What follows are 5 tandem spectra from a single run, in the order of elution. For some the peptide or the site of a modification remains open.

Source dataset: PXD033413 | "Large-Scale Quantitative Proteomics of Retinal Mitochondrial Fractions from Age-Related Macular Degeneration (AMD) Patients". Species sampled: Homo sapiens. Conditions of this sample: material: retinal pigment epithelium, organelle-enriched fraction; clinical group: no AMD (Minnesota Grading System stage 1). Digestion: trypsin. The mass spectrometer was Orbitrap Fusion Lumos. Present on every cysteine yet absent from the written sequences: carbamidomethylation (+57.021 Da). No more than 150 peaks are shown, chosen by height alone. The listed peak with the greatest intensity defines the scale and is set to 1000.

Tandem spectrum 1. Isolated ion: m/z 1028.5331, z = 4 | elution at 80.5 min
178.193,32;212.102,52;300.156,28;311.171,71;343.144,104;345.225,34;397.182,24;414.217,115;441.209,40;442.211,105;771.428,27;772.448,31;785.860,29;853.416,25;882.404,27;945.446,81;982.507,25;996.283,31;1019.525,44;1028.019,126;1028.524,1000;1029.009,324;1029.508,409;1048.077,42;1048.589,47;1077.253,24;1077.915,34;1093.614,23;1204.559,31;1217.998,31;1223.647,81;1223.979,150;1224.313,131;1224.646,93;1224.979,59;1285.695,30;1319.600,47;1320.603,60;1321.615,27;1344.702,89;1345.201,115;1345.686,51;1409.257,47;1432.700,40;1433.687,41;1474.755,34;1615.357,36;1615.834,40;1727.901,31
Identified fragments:
mz,ion
772.448,y7
1048.077,y19²⁺
1344.702,y24²⁺
1223.647,y33³⁺
343.144,b3
442.211,b4
882.404,b8
414.217,a4
311.171,PNV internal
441.209,PNTQ internal
1223.979,y33³⁺ 13C
1224.313,y33³⁺ 13C2
1224.646,y33³⁺ 13C3
1345.201,y24²⁺ 13C
First choice: MPNVPNTQPAIMKPTEEHPAYTQIAKEHALAQAELLK selected as M+1
Match probability: 0.60
Close rivals: none of these (0.40)

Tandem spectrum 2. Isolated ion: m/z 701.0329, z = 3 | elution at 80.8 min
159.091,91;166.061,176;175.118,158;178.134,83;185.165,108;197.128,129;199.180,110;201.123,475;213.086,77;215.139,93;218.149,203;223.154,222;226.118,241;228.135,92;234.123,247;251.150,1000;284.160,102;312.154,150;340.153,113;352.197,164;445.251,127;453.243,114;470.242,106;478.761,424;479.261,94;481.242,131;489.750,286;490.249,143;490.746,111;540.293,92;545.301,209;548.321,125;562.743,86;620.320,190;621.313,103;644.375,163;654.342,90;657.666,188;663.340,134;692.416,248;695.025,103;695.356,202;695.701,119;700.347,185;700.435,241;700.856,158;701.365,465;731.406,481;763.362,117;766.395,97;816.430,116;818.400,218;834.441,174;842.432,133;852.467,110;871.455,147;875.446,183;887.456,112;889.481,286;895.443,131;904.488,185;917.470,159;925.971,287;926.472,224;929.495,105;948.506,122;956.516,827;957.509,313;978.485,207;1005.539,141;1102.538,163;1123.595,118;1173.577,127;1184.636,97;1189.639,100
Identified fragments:
mz,ion
218.149,y2
545.301,y5
644.375,y6
731.406,y7
956.516,y9
478.761,y9²⁺
875.446,y16²⁺
925.971,y17²⁺
663.340,y18³⁺
251.150,b2
352.197,b3
453.243,b4
816.430,b7
929.495,b8
201.123,y2-NH3
842.432,y8-NH3
470.242,y9-NH3²⁺
917.470,y17-NH3²⁺
548.321,b5-H2O
223.154,a2
695.025,parent-H2O³⁺
695.356,parent-NH3³⁺
197.128,TL-H2O internal
213.086,DP internal
215.139,TL internal
226.118,PQ internal
228.135,VQ internal
479.261,y9²⁺ 13C
926.472,y17²⁺ 13C
First choice: LHTTLLDITDPQSVQQAAK, carrying a sodium ion in place of a proton (+21.982 Da) at an undetermined site
Match probability: 0.90

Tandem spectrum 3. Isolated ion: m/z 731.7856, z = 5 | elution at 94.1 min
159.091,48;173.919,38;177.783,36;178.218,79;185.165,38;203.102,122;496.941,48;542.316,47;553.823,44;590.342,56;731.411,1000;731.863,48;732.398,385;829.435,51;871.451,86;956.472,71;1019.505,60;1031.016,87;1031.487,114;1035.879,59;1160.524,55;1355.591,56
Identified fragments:
mz,ion
871.451,y7
1031.487,y8
1160.524,y9
542.316,b10²⁺
590.342,b11-NH3²⁺
First choice: VRKEVGEVSVLVNNAGVVSGHHLLECPDELIER selected as M+1
Match probability: 0.55
Close rivals: none of these (0.45)

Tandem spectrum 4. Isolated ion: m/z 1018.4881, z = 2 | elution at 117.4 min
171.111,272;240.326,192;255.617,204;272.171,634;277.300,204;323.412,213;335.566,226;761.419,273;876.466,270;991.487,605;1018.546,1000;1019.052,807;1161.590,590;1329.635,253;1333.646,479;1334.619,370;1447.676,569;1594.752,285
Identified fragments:
mz,ion
272.171,y2
761.419,y7
876.466,y8
991.487,y9
1161.590,y11
1333.646,y13
1447.676,y14
1594.752,y15
171.111,b2
First choice: VAVGDFNGDGIDDFVSGVPR
Match probability: 0.90

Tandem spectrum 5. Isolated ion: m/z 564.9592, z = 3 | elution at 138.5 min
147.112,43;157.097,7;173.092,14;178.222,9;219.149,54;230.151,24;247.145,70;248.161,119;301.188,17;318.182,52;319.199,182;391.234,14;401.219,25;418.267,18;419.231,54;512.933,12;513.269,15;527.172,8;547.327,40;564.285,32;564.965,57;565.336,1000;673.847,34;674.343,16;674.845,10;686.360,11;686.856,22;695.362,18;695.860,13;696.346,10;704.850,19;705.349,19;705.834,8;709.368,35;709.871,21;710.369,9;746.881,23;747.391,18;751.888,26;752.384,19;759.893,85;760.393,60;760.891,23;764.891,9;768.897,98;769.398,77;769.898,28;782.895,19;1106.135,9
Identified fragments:
mz,ion
147.112,y1
248.161,y2
419.231,y4
746.881,y14²⁺
513.269,b5
230.151,y2-H2O
401.219,y4-H2O
318.182,LFG internal
First choice: QALAENEVLFGTNGTK selected as M+1
Match probability: 0.50
Close rivals: none of these (0.50)